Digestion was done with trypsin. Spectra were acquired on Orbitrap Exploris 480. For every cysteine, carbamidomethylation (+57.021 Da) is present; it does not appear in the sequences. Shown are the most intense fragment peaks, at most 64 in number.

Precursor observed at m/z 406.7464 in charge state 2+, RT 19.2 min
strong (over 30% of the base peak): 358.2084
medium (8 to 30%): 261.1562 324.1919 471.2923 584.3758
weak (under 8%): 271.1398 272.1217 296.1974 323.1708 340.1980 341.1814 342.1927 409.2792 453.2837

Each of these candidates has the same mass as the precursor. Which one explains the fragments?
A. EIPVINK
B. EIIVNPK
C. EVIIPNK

Answer: C
b and y ion matches: 1 for A, 1 for B and 4 for C.

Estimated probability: 99%
Fragment assignments: {"y3": 358.2084, "y4": 471.2923, "y2": 261.1562, "y5": 584.3758, "b3-18": 324.1919, "y3-17": 341.1814, "y3-18": 340.1980, "y4-18": 453.2837}